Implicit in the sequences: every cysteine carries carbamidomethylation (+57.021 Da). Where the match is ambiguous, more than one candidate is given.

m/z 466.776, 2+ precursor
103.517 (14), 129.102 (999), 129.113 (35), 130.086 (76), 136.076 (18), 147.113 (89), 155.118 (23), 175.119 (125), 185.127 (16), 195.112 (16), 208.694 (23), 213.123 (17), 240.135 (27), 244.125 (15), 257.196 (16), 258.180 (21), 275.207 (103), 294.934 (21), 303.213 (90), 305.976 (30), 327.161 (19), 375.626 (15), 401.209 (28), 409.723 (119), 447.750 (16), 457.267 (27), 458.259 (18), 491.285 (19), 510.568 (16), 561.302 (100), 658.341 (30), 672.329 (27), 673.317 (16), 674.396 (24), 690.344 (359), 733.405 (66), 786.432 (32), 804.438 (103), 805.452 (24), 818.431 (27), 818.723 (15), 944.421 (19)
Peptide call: KALETDKK
ID confidence: confident
Modified residues: none
Elemental formula: C40H73N11O14
Calculated mass: 931.5338 Da
Explained intensity: 55%
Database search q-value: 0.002
Fragment annotation:
y(1)-H2O+	129.102
y(7)+	804.438
y(2)+	275.207
y(1)+	147.113
y(1)-NH3+	130.086
y(6)+	733.405
b(7)+	786.432
b(6)+	658.341
y(2)-NH3+	258.180
y(4)+	491.285
p-NH3++	458.259
b(4)-NH3++	213.123
y(2)-H2O+	257.196

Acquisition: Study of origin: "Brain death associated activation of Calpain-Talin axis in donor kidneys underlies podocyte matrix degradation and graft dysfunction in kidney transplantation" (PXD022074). The sample is from Homo sapiens. Recorded for this sample: run type: fraction series; material: kidney cortex biopsy, pooled; fraction: gel slice 09. The protease used was trypsin. Spectra from Q Exactive HF.